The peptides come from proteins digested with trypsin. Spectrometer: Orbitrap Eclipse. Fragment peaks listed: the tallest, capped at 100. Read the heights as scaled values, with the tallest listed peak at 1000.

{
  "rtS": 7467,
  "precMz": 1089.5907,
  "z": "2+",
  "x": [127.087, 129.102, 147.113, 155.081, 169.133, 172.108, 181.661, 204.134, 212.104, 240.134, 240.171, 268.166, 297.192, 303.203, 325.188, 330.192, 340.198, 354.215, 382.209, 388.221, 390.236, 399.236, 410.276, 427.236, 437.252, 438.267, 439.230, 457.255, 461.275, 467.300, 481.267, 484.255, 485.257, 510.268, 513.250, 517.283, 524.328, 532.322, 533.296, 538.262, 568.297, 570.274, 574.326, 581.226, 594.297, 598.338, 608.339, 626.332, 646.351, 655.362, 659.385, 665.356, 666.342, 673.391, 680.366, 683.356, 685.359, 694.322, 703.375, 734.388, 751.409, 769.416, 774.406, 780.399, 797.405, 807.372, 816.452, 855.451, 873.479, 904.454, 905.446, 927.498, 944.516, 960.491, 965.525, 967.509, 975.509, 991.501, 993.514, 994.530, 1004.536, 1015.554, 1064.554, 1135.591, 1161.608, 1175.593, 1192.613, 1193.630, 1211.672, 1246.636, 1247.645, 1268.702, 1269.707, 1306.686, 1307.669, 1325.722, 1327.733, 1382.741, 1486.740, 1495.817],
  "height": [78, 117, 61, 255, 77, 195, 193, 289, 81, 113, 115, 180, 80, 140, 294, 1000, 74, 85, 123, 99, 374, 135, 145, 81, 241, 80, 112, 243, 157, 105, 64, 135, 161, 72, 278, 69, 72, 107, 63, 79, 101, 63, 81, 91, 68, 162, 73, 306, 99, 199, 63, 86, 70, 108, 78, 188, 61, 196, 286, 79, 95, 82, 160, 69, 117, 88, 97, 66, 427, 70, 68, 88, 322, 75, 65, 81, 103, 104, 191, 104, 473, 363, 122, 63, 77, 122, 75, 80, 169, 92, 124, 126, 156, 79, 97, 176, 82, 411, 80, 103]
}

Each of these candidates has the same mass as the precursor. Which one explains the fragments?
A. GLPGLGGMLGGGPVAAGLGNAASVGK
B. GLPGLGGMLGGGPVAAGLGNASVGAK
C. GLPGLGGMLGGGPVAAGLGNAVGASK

A, namely GLPGLGGMLGGGPVAAGLGNAASVGK. b and y ions that find a matching peak: 24 for A, 21 for B and 21 for C.

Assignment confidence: secure
Fragment annotation:
1004.536 → y24^2
873.479 → y10
1382.741 → y17
390.236 → y4
1015.554 → y12
944.516 → y11
626.332 → y15-17^2
325.188 → b4
204.134 → y2
703.375 → y8
513.250 → int. PGLGGM
655.362 → a8
683.356 → b8
268.166 → b3
1325.722 → y16
1211.672 → y14
461.275 → y5
1269.707 → y15 iso1
410.276 → a5
303.203 → y3
1268.702 → y15
382.209 → int. PGLGG
1064.554 → b13
129.102 → y1-18
240.171 → a3
1495.817 → y18
646.351 → y7
816.452 → y9
927.498 → y22^2
967.509 → b12
212.104 → int. GGP
438.267 → b5
297.192 → a4
147.113 → y1
685.359 → y8-18